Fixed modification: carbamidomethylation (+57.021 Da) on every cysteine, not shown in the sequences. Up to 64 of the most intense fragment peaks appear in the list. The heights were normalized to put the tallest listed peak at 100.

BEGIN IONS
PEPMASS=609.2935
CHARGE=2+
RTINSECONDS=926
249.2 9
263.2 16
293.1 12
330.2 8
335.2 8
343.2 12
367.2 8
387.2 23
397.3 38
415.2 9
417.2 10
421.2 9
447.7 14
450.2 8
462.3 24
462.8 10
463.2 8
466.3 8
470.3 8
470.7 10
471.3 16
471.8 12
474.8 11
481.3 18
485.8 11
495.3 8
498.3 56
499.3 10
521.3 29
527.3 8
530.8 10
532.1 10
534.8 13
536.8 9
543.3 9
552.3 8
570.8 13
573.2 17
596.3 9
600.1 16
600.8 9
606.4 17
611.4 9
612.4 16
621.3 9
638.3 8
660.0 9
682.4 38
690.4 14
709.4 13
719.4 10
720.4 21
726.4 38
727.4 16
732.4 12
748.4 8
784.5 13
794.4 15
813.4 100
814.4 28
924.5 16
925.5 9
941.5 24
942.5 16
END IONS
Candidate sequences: {"EFQSDLTHQL": "99%"}
Modified residues: none
Molecular formula: C53H80N14O19
Mass error: +0.0 ppm
Matched intensity: 44%
Protein match: Cysteine proteinase 1, mitochondrial (LAP3, Q01532)
Position in protein: 45-54
Species: Saccharomyces cerevisiae
Cleavage: one end was not made by the enzyme
Residues the ladder does not order: E1-F2, H8-L10
Fragment ions: 813.4 -> y7 | 498.3 -> y4 | 397.3 -> y3 | 726.4 -> y6 | 814.4 -> y7 isotope | 941.5 -> y8 | 387.2 -> b3-H2O | 720.4 -> b6 | 481.3 -> y4-NH3 | 942.5 -> y8 isotope | 924.5 -> y8-NH3 | 727.4 -> y6 isotope | 709.4 -> y6-NH3 | 499.3 -> y4 isotope | 611.4 -> y5 | 925.5 -> y8-NH3 isotope | 249.2 -> a2

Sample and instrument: Sample source (organism): Saccharomyces cerevisiae. The sample: strain: BY4741; material: isolated vacuoles; genotype: wild type; time: stationary phase. Peptides were generated by digestion with trypsin. Expect fragment mass errors of up to 0.5 m/z.